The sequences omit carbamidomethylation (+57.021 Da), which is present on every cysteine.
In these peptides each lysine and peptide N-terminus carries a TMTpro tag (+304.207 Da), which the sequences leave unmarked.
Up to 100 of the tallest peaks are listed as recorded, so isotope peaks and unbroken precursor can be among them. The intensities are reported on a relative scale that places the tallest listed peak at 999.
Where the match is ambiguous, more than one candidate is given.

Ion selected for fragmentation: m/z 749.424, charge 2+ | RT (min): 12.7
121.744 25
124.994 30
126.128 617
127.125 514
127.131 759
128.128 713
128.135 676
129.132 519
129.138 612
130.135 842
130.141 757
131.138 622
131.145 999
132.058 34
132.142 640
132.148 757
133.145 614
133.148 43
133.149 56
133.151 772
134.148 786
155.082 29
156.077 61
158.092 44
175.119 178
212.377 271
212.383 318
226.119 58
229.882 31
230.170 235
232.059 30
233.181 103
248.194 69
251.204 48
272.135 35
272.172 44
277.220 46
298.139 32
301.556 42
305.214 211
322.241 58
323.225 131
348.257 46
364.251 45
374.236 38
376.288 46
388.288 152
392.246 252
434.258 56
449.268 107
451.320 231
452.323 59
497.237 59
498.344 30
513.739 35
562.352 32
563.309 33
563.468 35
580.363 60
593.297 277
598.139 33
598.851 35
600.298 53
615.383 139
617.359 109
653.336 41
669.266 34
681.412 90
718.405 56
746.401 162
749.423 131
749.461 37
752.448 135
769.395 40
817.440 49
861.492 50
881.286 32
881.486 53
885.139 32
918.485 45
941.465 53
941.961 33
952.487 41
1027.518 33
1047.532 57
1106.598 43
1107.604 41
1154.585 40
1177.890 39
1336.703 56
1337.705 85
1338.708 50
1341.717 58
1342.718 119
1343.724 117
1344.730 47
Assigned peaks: {"451.320": "y1", "580.363": "y2", "681.412": "y3", "752.448": "y4", "881.486": "y5", "1106.598": "y8", "392.246": "b1", "449.268": "b2", "617.359": "b4", "746.401": "b5", "817.440": "b6", "918.485": "b7", "1047.532": "b8", "562.352": "y2-18", "364.251": "a1", "718.405": "a5", "749.423": "precursor^2", "226.119": "int GPA", "298.139": "int PAE", "305.214": "whole tag", "126.128": "reporter", "127.125": "reporter", "127.131": "reporter", "128.128": "reporter", "128.135": "reporter", "129.132": "reporter", "129.138": "reporter", "130.135": "reporter", "130.141": "reporter", "131.138": "reporter", "131.145": "reporter", "132.142": "reporter", "132.148": "reporter", "133.145": "reporter", "133.148": "reporter", "133.149": "reporter", "133.151": "reporter", "134.148": "reporter", "452.323": "y1+i", "1107.604": "y8+i"}
Proposed sequence: SGPAEATEK
Chance of being right: 99%
Elemental formula: C52[13C]14H110N12[15N]4O22 | Monoisotopic mass: 1496.8332 Da | Protein: C-type mannose receptor 2 (Mrc2, Q4TU93) | Location: 1458-1466 | Neutral mass: 1496.833 Da | Order taken from the database: P3-A4

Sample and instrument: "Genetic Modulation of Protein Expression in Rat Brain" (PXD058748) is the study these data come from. The sample material stems from Rattus norvegicus. Sample conditions: material: whole brain. enzyme=trypsin. Run on Orbitrap Fusion, fragmented with HCD.